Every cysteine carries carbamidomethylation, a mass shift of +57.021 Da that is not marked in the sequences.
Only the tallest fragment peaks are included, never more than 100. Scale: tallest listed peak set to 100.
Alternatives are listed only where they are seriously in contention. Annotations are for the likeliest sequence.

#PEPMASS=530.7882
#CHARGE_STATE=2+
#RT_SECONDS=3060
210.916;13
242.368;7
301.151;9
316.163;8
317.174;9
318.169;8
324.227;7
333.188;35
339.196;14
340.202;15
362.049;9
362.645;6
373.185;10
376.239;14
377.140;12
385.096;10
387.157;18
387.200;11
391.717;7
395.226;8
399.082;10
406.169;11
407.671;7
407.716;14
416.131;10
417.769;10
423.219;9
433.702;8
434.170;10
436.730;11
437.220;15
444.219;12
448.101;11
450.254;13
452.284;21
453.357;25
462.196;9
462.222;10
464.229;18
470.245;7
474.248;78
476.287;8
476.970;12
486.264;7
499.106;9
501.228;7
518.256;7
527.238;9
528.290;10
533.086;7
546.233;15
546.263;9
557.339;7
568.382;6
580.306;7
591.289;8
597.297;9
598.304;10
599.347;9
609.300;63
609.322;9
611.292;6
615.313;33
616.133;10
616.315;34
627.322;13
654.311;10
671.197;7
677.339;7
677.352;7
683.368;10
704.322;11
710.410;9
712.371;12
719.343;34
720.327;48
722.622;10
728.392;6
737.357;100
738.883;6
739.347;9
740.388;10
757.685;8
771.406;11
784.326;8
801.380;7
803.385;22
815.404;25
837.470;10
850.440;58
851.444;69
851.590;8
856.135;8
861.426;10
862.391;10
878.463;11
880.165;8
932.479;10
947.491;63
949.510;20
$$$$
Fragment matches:
m/z 333.188: y(2) +WK
m/z 609.300: y(4) +FE
m/z 737.357: y(5) +Q
m/z 850.440: y(6) +L
m/z 947.491: y(7) +P
m/z 474.248: y(7)++
m/z 324.227: b(3) +LPL
m/z 452.284: b(4) +Q
m/z 599.347: b(5) +F
m/z 728.392: b(6) +E
m/z 316.163: y(2)-NH3
m/z 444.219: y(3)-H2O
m/z 591.289: y(4)-H2O
m/z 719.343: y(5)-H2O
m/z 720.327: y(5)-NH3
m/z 486.264: internal-PLQF
m/z 518.256: internal-LQFE
m/z 615.313: internal-PLQFE
Likeliest peptide: LPLQFEWK
Confidence: 99%
Mods: none | Elemental formula: C53H77N11O12 | Theoretical neutral mass: 1059.5753 Da | Precursor error: -12.7 ppm | Observed mass: 1059.562 Da | Order not fixed by the main ion series: W7-K8

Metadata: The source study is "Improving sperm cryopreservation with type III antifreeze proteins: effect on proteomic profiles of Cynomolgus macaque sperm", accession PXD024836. Proteolysis was carried out with trypsin. Mass spectrometer: timsTOF Pro.